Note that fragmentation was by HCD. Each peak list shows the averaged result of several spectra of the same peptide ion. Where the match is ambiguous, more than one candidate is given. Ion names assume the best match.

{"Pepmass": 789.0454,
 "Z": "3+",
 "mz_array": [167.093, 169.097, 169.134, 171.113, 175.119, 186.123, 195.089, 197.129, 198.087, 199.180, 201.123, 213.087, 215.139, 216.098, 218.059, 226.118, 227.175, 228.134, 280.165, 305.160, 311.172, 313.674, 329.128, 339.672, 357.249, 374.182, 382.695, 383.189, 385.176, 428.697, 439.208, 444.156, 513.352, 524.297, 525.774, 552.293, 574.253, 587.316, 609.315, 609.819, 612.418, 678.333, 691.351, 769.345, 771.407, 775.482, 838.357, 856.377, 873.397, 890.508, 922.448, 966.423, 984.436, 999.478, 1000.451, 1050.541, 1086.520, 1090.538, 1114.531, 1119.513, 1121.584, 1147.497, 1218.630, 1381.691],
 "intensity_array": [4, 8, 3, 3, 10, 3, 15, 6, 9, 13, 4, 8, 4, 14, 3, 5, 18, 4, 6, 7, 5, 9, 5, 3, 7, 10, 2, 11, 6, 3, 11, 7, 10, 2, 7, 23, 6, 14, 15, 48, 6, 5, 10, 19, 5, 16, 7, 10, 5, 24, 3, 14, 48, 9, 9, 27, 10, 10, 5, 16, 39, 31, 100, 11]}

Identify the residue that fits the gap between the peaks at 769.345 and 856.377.
The gap is 87.032, which matches serine (S), residue mass 87.032.

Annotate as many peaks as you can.
- y3 +PLK, 357.249
- y4 +R, 513.352
- y5 +V, 612.418
- y6 +Y, 775.482
- y7 +D, 890.508
- y8 +C(cam), 1050.541
- y8 2+, 525.774
- y9 +A, 1121.584
- y10 +P, 1218.630
- y10 2+, 609.819
- y11 +Y, 1381.691
- y11 2+, 691.351
- y19 2+, 1114.531
- b2 +HG, 195.089
- b4 +PF, 439.208
- b5 +L, 552.293
- b6 +G, 609.315
- b6 2+, 305.160
- b7 +C(cam), 769.345
- b7 2+, 385.176
- b8 +S, 856.377
- b8 2+, 428.697
- b9 +Q, 984.436
- b10 +Y, 1147.497
- b10 2+, 574.253
- b9-H2O, 966.423
- a2, 167.093
- a5, 524.297
- a10, 1119.513
- internal PA, 169.097
- internal LG, 171.113
- internal SQ-H2O, 198.087
- internal SQ, 216.098
- internal GC(cam), 218.059
- internal PAC(cam), 329.128
- internal PAC(cam)D, 444.156

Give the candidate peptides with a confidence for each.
{"HGPFLGC(cam)SQYPAC(cam)DYVRPLK": "99%"}

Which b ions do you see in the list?
b2, b4, b5, b6, b7, b8, b9 and b10.

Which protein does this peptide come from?
Uncharacterized protein YrdD (yrdD, P45771), residues 29 to 48.

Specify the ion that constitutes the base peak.
The annotation at m/z 1218.630 is y10, which stands for the last 10 residues (PACDYVRPLK), charge 1+.

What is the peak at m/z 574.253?
m/z 574.253: b10 2+, the first 10 residues (HGPFLGCSQY), charge 2+.